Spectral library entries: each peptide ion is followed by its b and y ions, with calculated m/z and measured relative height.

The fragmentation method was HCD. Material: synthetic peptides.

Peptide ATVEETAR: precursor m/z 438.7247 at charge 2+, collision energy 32
173.0921 <273> [b2+]
175.1190 <308> [y1+]
476.2463 <326> [y4+]
605.2889 <999> [y5+]
704.3574 <785> [y6+]

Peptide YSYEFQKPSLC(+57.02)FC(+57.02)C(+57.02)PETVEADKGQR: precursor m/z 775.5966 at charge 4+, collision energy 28
251.1026 <612> [b2+]
360.1990 <160> [y3+]
488.2939 <291> [y4+]
543.2086 <179> [b4+]
603.3209 <96> [y5+]
615.3097 <999> [y11++]
619.5956 <111> [y15+++]
674.3580 <139> [y6+]
695.3250 <452> [y12++]
702.3187 <103> [b11++]
718.6519 <200> [y18+++]
761.3503 <501> [y19+++]
803.4006 <389> [y7+]
848.8745 <409> [y14++]
853.0593 <790> [y21+++]
896.0735 <489> [y22+++]
902.4690 <228> [y8+]
928.8898 <429> [y15++]
950.4279 <887> [y23+++]
979.4386 <654> [y24+++]
1003.5167 <343> [y9+]
1077.4742 <978> [y18++]
1141.5217 <159> [y19++]
1229.6121 <408> [y11+]

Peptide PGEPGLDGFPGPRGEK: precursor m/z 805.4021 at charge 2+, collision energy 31
147.1128 <198> [y1+]
155.0815 <475> [b2+]
284.1241 <563> [b3+]
381.1768 <50> [b4+]
438.1983 <42> [b5+]
551.2824 <65> [b6+]
586.3307 <45> [y5+]
615.3173 <41> [y12++]
643.3522 <62> [y6+]
663.8437 <999> [y13++]
666.3093 <133> [b7+]
728.3650 <50> [y14++]
732.3493 <76> [b15++]
740.4050 <807> [y7+]
756.8757 <80> [y15++]
870.3992 <60> [b9+]
887.4734 <78> [y8+]
944.4948 <682> [y9+]
1059.5217 <314> [y10+]
1172.6058 <55> [y11+]
1229.6273 <176> [y12+]
1326.6801 <674> [y13+]
1512.7441 <78> [y15+]

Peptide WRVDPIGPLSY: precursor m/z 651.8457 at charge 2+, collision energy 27
182.0812 <263> [y1+]
269.1132 <722> [y2+]
343.1877 <52> [b2+]
382.1973 <13> [y3+]
384.2136 <7> [b6++]
412.7243 <83> [b7++]
442.2561 <26> [b3+]
461.2507 <526> [b8++]
479.2500 <280> [y4+]
517.7927 <229> [b9++]
536.2715 <489> [y5+]
557.2831 <334> [b4+]
561.3087 <685> [b10++]
654.3358 <34> [b5+]
746.4083 <140> [y7+]
767.4199 <999> [b6+]
824.4413 <829> [b7+]
861.4352 <12> [y8+]
921.4941 <17> [b8+]
960.5037 <19> [y9+]
1034.5781 <707> [b9+]
1116.6047 <13> [y10+]
1121.6102 <163> [b10+]

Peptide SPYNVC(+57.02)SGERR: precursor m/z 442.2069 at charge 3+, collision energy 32
166.1137 <35> [y2++]
175.1190 <71> [y1+]
185.0921 <88> [b2+]
259.1457 <5> [y4++]
302.6617 <11> [y5++]
331.2201 <66> [y2+]
348.1554 <12> [b3+]
382.6770 <80> [y6++]
432.2112 <139> [y7++]
460.2627 <2> [y3+]
462.1983 <8> [b4+]
489.2327 <559> [y8++]
517.2841 <5> [y4+]
561.2667 <3> [b5+]
570.7643 <999> [y9++]
575.7509 <13> [b10++]
604.3162 <18> [y5+]
619.2908 <125> [y10++]
764.3468 <27> [y6+]
863.4152 <8> [y7+]

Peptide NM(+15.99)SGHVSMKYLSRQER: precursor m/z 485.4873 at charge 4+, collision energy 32
175.1190 <108> [y1+]
262.0856 <119> [b2+]
272.1026 <17> [b5++]
304.1616 <15> [y2+]
317.8384 <19> [y7+++]
338.1803 <68> [y5++]
360.5367 <30> [y8+++]
394.7223 <190> [y6++]
404.2169 <25> [y9+++]
432.2201 <38> [y3+]
433.2276 <106> [y10+++]
466.2504 <95> [y11+++]
476.2540 <755> [y7++]
511.9367 <367> [y12+++]
530.9438 <404> [y13+++]
540.3015 <343> [y8++]
543.1980 <78> [b5+]
559.9545 <848> [y14+++]
605.8217 <286> [y9++]
608.9663 <170> [y15+++]
649.3377 <999> [y10++]
698.8719 <588> [y11++]
767.4014 <83> [y12++]
795.9121 <43> [y13++]
839.4281 <14> [y14++]

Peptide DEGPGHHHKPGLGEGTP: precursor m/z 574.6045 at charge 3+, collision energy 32
116.0706 <999> [y1+]
217.1183 <43> [y2+]
245.0768 <105> [b2+]
302.0983 <25> [b3+]
498.2257 <67> [b9++]
593.2314 <53> [b6+]
631.8049 <69> [b12++]
660.3156 <48> [b13++]
724.8369 <63> [b14++]
727.3621 <23> [y8+]
730.2903 <52> [b7+]
739.3684 <65> [y15++]
753.3477 <165> [b15++]
803.8715 <315> [b16++]
867.3492 <57> [b8+]
995.4442 <41> [b9+]

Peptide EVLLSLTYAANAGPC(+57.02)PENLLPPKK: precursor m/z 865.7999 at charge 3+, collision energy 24
147.1128 <17> [y1+]
229.1183 <548> [b2+]
342.2024 <509> [b3+]
372.2605 <42> [y3+]
455.2864 <136> [b4+]
469.3133 <999> [y4+]
518.3135 <29> [y9++]
542.3184 <77> [b5+]
582.3973 <44> [y5+]
646.8552 <59> [y11++]
655.4025 <36> [b6+]
675.3659 <86> [y12++]
695.4814 <14> [y6+]
710.8845 <34> [y13++]
756.4502 <31> [b7+]
767.9059 <64> [y14++]
803.4245 <134> [y15++]
809.5244 <14> [y7+]
838.9431 <216> [y16++]
920.4747 <327> [y17++]
970.9986 <540> [y18++]
1027.5406 <320> [y19++]
1061.5878 <18> [b10+]
1071.0566 <929> [y20++]
1127.5986 <350> [y21++]
1175.6306 <37> [b11+]
1184.1406 <287> [y22++]
1246.6677 <14> [b12+]
1292.7031 <89> [y11+]
1349.7246 <130> [y12+]
1420.7617 <43> [y13+]
1534.8046 <28> [y14+]
1786.8680 <18> [b17+]

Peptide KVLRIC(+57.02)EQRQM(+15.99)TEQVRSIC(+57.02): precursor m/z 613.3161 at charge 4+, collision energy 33
179.0485 <999> [y1+]
228.1707 <22> [b2+]
292.1326 <42> [y2+]
486.9271 <20> [b11+++]
514.2895 <20> [b8++]
535.2657 <95> [y4+]
563.6239 <18> [b13+++]
614.2748 <315> [y14+++]
634.3341 <117> [y5+]
639.3329 <24> [b15+++]
691.3666 <25> [b16+++]
704.0032 <47> [y16+++]
712.3427 <43> [y11++]
720.3773 <474> [b17+++]
741.6979 <574> [y17+++]
758.0720 <45> [b18+++]
762.3927 <148> [y6+]
774.7207 <884> [y18+++]
776.3719 <54> [y12++]
844.9322 <32> [b13++]
891.4353 <61> [y7+]

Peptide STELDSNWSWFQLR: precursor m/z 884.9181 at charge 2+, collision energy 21
175.1190 <298> [y1+]
189.0870 <106> [b2+]
288.2030 <345> [y2+]
318.1296 <470> [b3+]
416.2616 <507> [y3+]
431.2137 <259> [b4+]
546.2406 <300> [b5+]
563.3300 <776> [y4+]
612.3015 <10> [y9++]
633.2726 <117> [b6+]
669.8149 <9> [y10++]
726.3569 <155> [y11++]
747.3156 <125> [b7+]
749.4093 <474> [y5+]
790.8782 <209> [y12++]
836.4413 <999> [y6+]
841.4021 <22> [y13++]
933.3948 <263> [b8+]
1020.4269 <91> [b9+]
1022.5207 <463> [y7+]
1136.5636 <228> [y8+]
1206.5062 <94> [b10+]
1223.5956 <365> [y9+]
1338.6226 <460> [y10+]
1353.5746 <65> [b11+]
1451.7067 <141> [y11+]
1481.6332 <49> [b12+]
1580.7493 <30> [y12+]
1594.7173 <48> [b13+]

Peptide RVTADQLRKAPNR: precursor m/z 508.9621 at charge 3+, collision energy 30
175.1190 <188> [y1+]
386.2146 <49> [y3+]
428.2616 <18> [b4+]
457.2518 <80> [y4+]
470.7698 <69> [b8++]
491.7989 <999> [y8++]
534.8173 <33> [b9++]
543.2885 <521> [b5+]
570.3358 <27> [b10++]
585.3467 <81> [y5+]
635.3547 <114> [y11++]
671.3471 <41> [b6+]
675.8837 <221> [b12++]
684.8890 <256> [y12++]